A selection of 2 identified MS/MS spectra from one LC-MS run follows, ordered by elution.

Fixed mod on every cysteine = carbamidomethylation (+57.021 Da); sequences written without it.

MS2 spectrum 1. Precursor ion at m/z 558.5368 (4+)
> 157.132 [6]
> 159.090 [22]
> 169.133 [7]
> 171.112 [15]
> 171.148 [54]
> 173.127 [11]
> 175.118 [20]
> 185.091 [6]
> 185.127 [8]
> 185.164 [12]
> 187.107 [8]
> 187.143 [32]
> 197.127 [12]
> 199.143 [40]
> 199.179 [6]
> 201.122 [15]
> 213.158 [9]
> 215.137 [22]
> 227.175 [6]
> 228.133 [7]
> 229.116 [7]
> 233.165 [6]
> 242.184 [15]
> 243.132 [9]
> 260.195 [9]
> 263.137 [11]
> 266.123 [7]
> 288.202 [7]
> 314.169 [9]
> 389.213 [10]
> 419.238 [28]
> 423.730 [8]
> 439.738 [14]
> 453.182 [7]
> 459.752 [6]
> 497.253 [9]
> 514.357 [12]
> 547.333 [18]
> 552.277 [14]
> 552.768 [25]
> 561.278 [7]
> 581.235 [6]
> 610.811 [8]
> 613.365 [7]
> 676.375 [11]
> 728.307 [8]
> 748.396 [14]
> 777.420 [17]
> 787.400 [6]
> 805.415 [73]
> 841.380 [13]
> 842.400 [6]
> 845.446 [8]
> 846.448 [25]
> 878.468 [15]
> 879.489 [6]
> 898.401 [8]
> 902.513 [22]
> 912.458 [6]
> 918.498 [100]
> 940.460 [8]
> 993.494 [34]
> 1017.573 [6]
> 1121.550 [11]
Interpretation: GIWEHQFLVQN(deam)TTEKPFR (0.98)
PTMs: deamidation on N11
Theoretical neutral mass: 2230.1171 Da
Error: +0.4 ppm
Residues whose order the peaks leave open: G1-I2, W3-L8, P16-F17
Peaks accounted for: 159.090: imm. W, 171.112: b2, 175.118: y1, 389.213: y6(2+), 419.238: y3, 439.738: y7(2+), 453.182: internal-WEH, 497.253: y8(2+), 547.333: y4, 552.277: y9-H2O(2+), 552.768: y9-NH3(2+), 561.278: y9(2+), 610.811: y10(2+), 676.375: y5, 777.420: y6, 878.468: y7, 993.494: y8, 1121.550: y9

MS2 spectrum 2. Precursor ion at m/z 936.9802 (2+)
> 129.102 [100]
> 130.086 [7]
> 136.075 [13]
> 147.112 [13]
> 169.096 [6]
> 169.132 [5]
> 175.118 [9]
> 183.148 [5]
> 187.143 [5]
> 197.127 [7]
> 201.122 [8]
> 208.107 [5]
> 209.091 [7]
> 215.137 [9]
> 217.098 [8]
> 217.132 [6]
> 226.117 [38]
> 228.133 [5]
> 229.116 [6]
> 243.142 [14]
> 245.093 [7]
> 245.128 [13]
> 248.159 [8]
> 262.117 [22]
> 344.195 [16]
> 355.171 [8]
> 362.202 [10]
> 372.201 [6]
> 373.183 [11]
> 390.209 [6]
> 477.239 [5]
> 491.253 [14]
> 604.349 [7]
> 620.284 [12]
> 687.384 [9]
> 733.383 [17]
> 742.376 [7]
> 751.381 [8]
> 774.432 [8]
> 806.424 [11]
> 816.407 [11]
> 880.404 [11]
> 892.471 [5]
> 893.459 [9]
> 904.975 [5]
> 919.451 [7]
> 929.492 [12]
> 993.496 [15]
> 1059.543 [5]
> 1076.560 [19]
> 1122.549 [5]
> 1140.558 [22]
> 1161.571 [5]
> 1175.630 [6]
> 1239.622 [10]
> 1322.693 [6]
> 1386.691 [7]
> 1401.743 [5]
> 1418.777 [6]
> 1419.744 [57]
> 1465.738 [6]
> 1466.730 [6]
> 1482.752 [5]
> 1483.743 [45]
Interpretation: FNKPFVFLM(ox)IEQ(deam)NTK (0.98)
PTMs: oxidation on M9 and deamidation on Q12
Theoretical neutral mass: 1871.9492 Da
Error: -1.8 ppm
Residues whose order the peaks leave open: F1-N2, M9-I10, E11-Q12
Peaks accounted for: 129.102: y1-H2O, 130.086: y1-NH3, 147.112: y1, 245.093: b2-NH3, 248.159: y2, 262.117: b2, 344.195: y3-H2O, 362.202: y3, 372.201: b3-H2O, 373.183: b3-NH3, 390.209: b3, 604.349: internal-PFVFL, 620.284: y5, 742.376: y12(2+), 751.381: internal-PFVFLM(ox), 806.424: y13(2+), 816.407: y7-CH4SO, 880.404: y7, 904.975: parent-CH4SO(2+), 929.492: y8-CH4SO, 993.496: y8, 1076.560: y9-CH4SO, 1122.549: y9-H2O, 1140.558: y9, 1175.630: y10-CH4SO, 1239.622: y10, 1322.693: y11-CH4SO, 1386.691: y11, 1419.744: y12-CH4SO, 1465.738: y12-H2O, 1466.730: y12-NH3, 1483.743: y12

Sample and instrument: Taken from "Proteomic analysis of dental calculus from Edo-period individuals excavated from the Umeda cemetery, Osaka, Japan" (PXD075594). The sample material stems from Homo sapiens. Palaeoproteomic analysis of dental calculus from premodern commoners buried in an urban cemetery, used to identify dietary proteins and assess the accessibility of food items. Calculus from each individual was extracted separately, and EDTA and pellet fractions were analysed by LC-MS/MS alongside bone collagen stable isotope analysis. Recorded for this sample: material: dental calculus (archaeological). Digestion enzyme: trypsin. Tandem mass spectra were obtained on Q Exactive Plus by means of HCD fragmentation.